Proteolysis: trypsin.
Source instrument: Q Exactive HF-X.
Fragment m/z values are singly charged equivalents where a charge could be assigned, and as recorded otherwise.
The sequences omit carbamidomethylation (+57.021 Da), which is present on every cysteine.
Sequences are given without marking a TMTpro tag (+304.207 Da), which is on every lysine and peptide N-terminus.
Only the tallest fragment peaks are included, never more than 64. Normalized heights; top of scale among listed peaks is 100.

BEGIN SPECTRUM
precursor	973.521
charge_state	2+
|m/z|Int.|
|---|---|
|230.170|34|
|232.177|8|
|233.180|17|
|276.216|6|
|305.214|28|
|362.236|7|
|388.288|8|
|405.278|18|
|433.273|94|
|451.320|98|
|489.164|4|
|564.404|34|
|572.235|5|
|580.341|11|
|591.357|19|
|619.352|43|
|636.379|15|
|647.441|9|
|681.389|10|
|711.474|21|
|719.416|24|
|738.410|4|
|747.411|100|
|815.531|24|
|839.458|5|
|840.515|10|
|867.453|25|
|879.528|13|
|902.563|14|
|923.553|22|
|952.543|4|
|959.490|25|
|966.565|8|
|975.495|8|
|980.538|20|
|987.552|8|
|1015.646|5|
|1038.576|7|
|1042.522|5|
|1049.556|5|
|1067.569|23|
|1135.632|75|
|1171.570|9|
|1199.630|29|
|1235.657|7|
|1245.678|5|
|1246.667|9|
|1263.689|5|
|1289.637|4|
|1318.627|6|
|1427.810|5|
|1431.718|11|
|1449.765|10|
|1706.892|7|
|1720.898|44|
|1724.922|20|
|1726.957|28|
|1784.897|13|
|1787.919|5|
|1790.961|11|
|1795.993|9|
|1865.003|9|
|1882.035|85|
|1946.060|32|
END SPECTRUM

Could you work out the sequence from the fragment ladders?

For the precursor at m/z 973.521 in charge state 2+, the neutral mass is 1945.027 Da.

y ladder from the C-terminus, baseline water + proton = 19.018:
y1 451.320: +432.302 = K(+304.21)
y2 564.404: +113.084 = L/I
y3 711.474: +147.070 = F
y4 840.515: +129.041 = E
y5 987.552: +147.037 = M(+15.99)
y7 1199.630: +212.078 = possibly D + P
From the final y ion to the full peptide (MH+): 746.40 = a gap, not read here

Reading the b ions from the N-terminus, with a proton (1.007) as the start:
b1 433.273: +432.266 = Q with the terminal +304.21
b2 619.352: +186.079 = W
b3 747.411: +128.059 = Q
b5 959.490: +212.079 = possibly D + P

Putting the steps together: QWQ{212.079}M(ox)EFLK. This is not a full sequence. L is written for L/I.

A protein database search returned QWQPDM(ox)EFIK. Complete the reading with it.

The gap of 212.079 is PD, calculated 212.080.
Calculated mass 1945.026 Da; observed 1945.027 Da.

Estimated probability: 99%
Assignments:
m/z 305.214: whole tag
m/z 405.278: a1
m/z 433.273: b1
m/z 451.320: y1
m/z 489.164: int. PDM(ox)E
m/z 564.404: y2
m/z 591.357: a2
m/z 619.352: b2
m/z 711.474: y3
m/z 719.416: a3
m/z 747.411: b3
m/z 840.515: y4
m/z 923.553: y5-CH4SO
m/z 959.490: b5
m/z 987.552: y5
m/z 1038.576: y6-CH4SO
m/z 1042.522: b6-CH4SO
m/z 1135.632: y7-CH4SO
m/z 1171.570: b7-CH4SO
m/z 1199.630: y7
m/z 1263.689: y8-CH4SO
m/z 1431.718: b9-CH4SO
m/z 1449.765: y9-CH4SO